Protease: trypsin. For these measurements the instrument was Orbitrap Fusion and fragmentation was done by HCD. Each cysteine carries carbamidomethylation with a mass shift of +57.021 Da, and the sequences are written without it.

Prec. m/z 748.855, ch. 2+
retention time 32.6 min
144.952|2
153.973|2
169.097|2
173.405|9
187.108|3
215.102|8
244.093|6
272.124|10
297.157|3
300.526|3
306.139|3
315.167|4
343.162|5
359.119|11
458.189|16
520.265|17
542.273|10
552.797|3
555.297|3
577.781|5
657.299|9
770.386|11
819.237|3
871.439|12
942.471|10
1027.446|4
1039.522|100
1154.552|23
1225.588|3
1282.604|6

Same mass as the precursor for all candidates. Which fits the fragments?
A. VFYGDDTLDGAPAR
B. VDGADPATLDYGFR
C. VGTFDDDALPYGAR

Answer: B

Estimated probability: 99%
Fragment assignments: 169.10: PA internal | 187.11: a2 | 215.10: b2 | 244.09: DGA internal | 272.12: b3 | 315.17: a4 | 343.16: b4 | 359.12: DGAD internal | 458.19: b5 | 520.27: y9 2+ | 542.27: y4 | 577.78: y10 2+ | 657.30: y5 | 770.39: y6 | 871.44: y7 | 942.47: y8 | 1039.52: y9 | 1154.55: y10 | 1225.59: y11 | 1282.60: y12